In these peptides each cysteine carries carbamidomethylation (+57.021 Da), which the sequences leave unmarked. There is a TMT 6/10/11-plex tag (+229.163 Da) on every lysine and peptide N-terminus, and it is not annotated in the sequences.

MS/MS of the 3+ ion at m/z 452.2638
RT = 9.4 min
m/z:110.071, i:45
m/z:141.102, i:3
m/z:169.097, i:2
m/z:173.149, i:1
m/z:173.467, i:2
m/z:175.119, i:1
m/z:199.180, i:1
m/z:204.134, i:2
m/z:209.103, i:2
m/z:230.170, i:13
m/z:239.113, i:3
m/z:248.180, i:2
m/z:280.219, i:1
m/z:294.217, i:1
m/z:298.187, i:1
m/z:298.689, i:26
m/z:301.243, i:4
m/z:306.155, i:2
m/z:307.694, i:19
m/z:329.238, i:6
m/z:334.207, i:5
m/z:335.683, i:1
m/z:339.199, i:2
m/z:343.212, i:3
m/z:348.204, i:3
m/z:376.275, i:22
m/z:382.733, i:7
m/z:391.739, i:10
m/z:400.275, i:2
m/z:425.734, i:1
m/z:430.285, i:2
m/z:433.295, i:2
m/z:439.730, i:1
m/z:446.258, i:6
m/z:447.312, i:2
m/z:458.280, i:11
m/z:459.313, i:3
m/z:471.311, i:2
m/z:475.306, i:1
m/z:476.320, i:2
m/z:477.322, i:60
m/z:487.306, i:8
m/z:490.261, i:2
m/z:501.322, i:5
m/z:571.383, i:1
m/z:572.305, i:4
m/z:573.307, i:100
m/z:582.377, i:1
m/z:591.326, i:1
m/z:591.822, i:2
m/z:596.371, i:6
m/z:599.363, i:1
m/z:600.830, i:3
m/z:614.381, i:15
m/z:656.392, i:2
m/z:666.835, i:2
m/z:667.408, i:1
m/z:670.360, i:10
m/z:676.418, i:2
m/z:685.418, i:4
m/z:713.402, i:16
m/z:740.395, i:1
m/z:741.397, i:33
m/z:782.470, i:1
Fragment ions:
110.071 → immonium H
141.102 → internal-PA-CO
169.097 → internal-PA
209.103 → internal-AH
230.170 → cleaved tag
239.113 → internal-HT
298.689 → y(3)-H2O++
301.243 → a(1)
306.155 → internal-PAH
307.694 → y(3)++
329.238 → b(1)
334.207 → y(4)-H2O++
343.212 → y(4)++
376.275 → y(1)
382.733 → y(5)-H2O++
391.739 → y(5)++
430.285 → a(2)
439.730 → b(6)++
446.258 → p-H2O+++
458.280 → b(2)
459.313 → y(2)-H2O
477.322 → y(2)
573.307 → b(3)
596.371 → y(3)-H2O
614.381 → y(3)
667.408 → y(4)-H2O
670.360 → b(4)
685.418 → y(4)
713.402 → a(5)
741.397 → b(5)
782.470 → y(5)
Shortlist: {"VEDPAHTK": 0.90}
Precursor error: +2.8 ppm; Intensity explained: 87%; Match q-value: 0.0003; Protein's organism: Chaetomium thermophilum; Precursor neutral mass: 1353.770 Da; Order not fixed by the main ion series: none

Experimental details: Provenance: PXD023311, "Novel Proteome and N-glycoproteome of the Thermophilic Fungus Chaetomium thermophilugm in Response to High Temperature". Sample from Thermochaetoides thermophila. Conditions of this sample: strain: CGMCC 3.17990; material: mycelium; medium: CCM medium; time: 3 days growth; temperature: 30, 50 and 55 °C mixed in one TMT set; fraction: 7. The digest was prepared with trypsin. Recorded with HCD fragmentation (instrument: Q Exactive Plus).